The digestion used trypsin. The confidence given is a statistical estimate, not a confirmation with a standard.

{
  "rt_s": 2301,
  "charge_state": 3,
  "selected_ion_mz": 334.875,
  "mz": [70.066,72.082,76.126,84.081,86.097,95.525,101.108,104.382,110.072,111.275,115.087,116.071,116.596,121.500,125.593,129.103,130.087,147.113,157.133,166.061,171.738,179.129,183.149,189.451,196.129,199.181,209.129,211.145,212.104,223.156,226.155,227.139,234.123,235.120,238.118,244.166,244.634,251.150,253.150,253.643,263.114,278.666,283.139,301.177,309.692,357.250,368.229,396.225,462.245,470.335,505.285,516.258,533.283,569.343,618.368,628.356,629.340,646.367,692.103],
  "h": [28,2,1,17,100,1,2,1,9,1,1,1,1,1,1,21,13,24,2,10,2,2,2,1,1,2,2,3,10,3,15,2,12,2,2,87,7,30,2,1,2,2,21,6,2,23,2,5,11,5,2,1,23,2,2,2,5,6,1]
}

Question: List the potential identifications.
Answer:
1) IHPNALIPK (0.99)

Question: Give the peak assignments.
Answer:
| m/z | ion |
|---|---|
| 70.066 | immonium P |
| 84.081 | immonium K-NH3 |
| 86.097 | immonium L/I |
| 101.108 | immonium K |
| 110.072 | immonium H |
| 129.103 | y1-H2O |
| 130.087 | y1-NH3 |
| 147.113 | y1 |
| 179.129 | y3(2+) |
| 183.149 | internal IP-CO |
| 211.145 | internal IP |
| 212.104 | internal PN |
| 223.156 | a2 |
| 226.155 | y2-H2O |
| 227.139 | y2-NH3 |
| 235.120 | internal HP |
| 244.166 | y2 |
| 251.150 | b2 |
| 283.139 | internal PNA |
| 357.250 | y3 |
| 396.225 | internal PNAL |
| 462.245 | b4 |
| 470.335 | y4 |
| 505.285 | a5 |
| 516.258 | b5-NH3 |
| 533.283 | b5 |
| 618.368 | a6 |
| 628.356 | b6-H2O |
| 629.340 | b6-NH3 |
| 646.367 | b6 |

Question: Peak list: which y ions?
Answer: y1, y2, y3 and y4.

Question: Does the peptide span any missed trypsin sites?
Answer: No site was missed.